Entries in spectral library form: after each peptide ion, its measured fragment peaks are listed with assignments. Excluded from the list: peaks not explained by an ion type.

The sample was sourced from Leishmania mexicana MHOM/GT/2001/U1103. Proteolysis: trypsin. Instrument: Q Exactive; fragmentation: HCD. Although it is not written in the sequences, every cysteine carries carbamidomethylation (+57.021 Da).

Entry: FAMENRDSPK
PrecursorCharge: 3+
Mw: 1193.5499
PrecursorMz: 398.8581
mzs: [845.409,244.166,191.118,716.373,828.395,488.731,226.154,331.199,827.403,976.458,219.112,699.335,473.209,698.360,524.244,386.177,515.221,358.688,423.211,446.224]
intensities: [100.00,87.99,78.37,53.03,35.01,33.33,31.57,29.52,28.81,23.86,23.68,22.58,19.76,19.01,16.48,9.67,8.02,7.45,5.12,4.90]
ion: ["y7","y2","a2","y6","y7-NH3","y8^2+","y2-H2O","y3","y7-H2O","y8","b2","y6-NH3","int. NRDS","y6-H2O","y9^2+","int. NRD","int. ENRD","y6^2+","y7^2+","y4"]
Estimated confidence: 99%

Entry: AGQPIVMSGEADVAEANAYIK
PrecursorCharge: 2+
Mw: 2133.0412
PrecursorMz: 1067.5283
mzs: [310.212,257.124,1568.723,679.378,1437.682,879.459,608.339,354.177,1350.653,808.420,1164.588,494.298,978.527,423.260,467.261,1667.799,260.197,566.331,1093.554,386.167,349.151,339.203,441.254,439.267,274.102,1293.629,450.235,438.271,420.186,528.284,405.142,315.129,1877.936,286.140,591.311]
intensities: [100.00,63.40,44.89,41.98,41.48,39.14,31.55,31.20,28.31,27.57,25.92,25.90,24.98,21.57,21.52,20.66,18.48,17.73,16.59,13.49,13.29,12.41,12.34,12.24,9.16,8.47,8.05,7.56,7.16,7.06,6.75,6.50,6.48,6.44,6.21]
ion: ["int. PIV","b3","y15","y6","y14","y8","y5","b4","y13","y7","y11","y4","y9","y3","b5","y16","y2","b6","y10","int. AEAN","int. NAY","int. QPI","int. PIVM","a5","int. SGE","y12","b5-NH3","int. QPIV","int. ANAY","int. PIVMS","int. MSGE","int. EAN","y18","int. ADV","y5-NH3"]
Estimated confidence: 99%

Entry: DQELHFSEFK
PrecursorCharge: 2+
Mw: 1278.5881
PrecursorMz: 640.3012
mzs: [244.093,294.181,794.383,373.134,657.322,510.256,380.192,227.066,1036.510,285.135,623.274,501.213,251.150,226.083,257.139,770.339,356.109,405.210,364.151,258.109,240.097]
intensities: [100.00,59.23,51.90,46.92,41.02,36.04,29.86,29.83,27.56,26.17,13.18,13.07,11.59,10.66,10.02,9.42,8.24,7.99,7.35,6.84,6.35]
ion: ["b2","y2","y6","b3","y5","y4","int. ELH","b2-NH3","y8","int. HF","b5","int. HFSE","int. LH","b2-H2O","int. HF-CO","b6","b3-NH3","y3-H2O","int. FSE","int. QE","int. QE-H2O"]
Estimated confidence: 99%